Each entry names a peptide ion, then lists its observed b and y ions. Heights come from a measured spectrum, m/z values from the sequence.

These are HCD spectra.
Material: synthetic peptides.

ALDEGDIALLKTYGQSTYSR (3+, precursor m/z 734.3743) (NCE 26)
185.128	21	b2
300.155	12	b3
429.198	4	b4
486.219	2	b5
526.262	2	y4
595.794	7	y10++
601.246	6	b6
613.294	4	y5
652.336	7	y11++
708.878	9	y12++
714.330	5	b7
741.353	2	y6
744.396	24	y13++
785.368	2	b8
798.374	10	y7
800.938	12	y14++
858.452	7	y15++
886.963	31	y16++
898.452	2	b9
951.484	23	y17++
961.437	5	y8
1008.997	100	y18++
1062.485	9	y9
1065.539	2	y19++
1190.580	4	y10
1303.664	2	y11

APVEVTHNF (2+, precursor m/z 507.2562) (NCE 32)
166.086	100	y1
169.097	48	b2
268.166	10	b3
280.129	17	y2
367.695	7	b7++
397.208	7	b4
417.188	45	y3
423.211	3	y7++
424.717	7	b8++
471.738	86	y8++
518.236	28	y4
597.324	7	b6
617.304	21	y5
746.347	66	y6
845.415	52	y7
942.468	7	y8

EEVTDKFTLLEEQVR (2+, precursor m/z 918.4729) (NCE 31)
175.119	31	y1
259.092	43	b2
358.161	17	b3
402.246	12	y3
459.209	7	b4
531.289	15	y4
631.859	18	y10++
660.331	24	y5
689.372	7	y11++
702.330	8	b6
739.896	17	y12++
773.415	37	y6
789.430	24	y13++
849.399	18	b7
853.952	9	y14++
886.499	48	y7
987.547	84	y8
1134.615	100	y9
1262.710	29	y10
1377.737	24	y11
1478.785	29	y12

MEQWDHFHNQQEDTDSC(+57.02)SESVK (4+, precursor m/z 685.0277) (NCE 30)
147.113	23	y1
246.181	9	y2
261.090	26	b2
333.213	27	y3
355.163	14	y6++
389.149	14	b3
398.679	19	y7++
456.192	2	y8++
462.256	19	y4
494.539	2	b11+++
537.553	2	b12+++
549.288	100	y5
575.895	10	b13+++
588.576	2	y15+++
609.578	10	b14+++
613.246	10	b9++
647.920	3	b15+++
677.275	30	b10++
690.255	4	b5
709.319	65	y6
741.304	33	b11++
796.351	80	y7
805.826	33	b12++
863.339	59	b13++
864.333	23	b21+++
911.378	43	y8
913.863	13	b14++
971.376	37	b15++
1012.425	14	y9
1014.892	7	b16++
1111.441	11	b8
1127.452	9	y10

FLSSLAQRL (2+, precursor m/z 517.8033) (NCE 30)
132.102	3	y1
261.160	24	b2
288.203	2	y2
300.695	1	y5++
348.192	4	b3
416.262	6	y3
452.256	1	b8++
487.299	24	y4
600.383	11	y5
687.415	17	y6
774.447	100	y7
887.531	7	y8

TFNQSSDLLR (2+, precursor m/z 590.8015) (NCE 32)
175.119	12	y1
249.123	29	b2
288.203	8	y2
363.166	6	b3
401.287	16	y3
409.722	2	y7++
466.743	3	y8++
491.225	2	b4
516.314	8	y4
603.346	27	y5
690.378	70	y6
818.437	32	y7
932.480	100	y8
1079.548	2	y9